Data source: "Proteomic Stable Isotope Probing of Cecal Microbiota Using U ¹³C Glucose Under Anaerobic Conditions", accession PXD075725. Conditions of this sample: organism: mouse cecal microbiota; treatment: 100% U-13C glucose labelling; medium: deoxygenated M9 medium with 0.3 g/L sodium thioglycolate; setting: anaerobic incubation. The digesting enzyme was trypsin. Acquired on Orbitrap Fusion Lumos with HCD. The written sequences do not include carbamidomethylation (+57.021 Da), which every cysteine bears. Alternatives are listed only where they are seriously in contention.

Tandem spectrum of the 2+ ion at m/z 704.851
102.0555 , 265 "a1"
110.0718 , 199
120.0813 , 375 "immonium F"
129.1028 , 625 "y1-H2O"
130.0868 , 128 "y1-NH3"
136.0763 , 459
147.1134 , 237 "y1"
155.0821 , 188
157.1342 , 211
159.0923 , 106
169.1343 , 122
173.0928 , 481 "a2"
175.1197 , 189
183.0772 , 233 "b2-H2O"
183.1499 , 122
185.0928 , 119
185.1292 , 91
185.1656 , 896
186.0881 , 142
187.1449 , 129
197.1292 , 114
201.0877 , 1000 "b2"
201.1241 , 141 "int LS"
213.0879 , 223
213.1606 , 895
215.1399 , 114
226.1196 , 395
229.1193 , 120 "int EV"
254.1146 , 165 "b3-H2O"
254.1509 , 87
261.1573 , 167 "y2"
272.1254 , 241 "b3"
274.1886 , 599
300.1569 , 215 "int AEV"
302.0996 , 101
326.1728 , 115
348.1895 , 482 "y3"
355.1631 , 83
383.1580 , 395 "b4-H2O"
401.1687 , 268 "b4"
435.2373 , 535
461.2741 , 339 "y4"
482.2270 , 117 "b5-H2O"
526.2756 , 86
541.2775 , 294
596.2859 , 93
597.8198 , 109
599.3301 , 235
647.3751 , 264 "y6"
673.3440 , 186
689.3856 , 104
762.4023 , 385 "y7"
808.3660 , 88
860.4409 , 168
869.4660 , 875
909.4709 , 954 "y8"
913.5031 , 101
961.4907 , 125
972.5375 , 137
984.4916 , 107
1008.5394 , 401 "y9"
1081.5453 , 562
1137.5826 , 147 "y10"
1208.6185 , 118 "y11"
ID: EAAEVFDSVLSNK, probability 0.99
Modified residues: none
Intensity explained: 47%
Bond coverage: 10 of 12
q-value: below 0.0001
Probably co-isolated: VILPDPVFHDVR (2+), giving 175.1197 (y1), 213.1606 (b2), 274.1886 (y2), 526.2756 (y4), 673.3440 (y5), 869.4660 (y7), 984.4916 (y8), 1081.5453 (y9)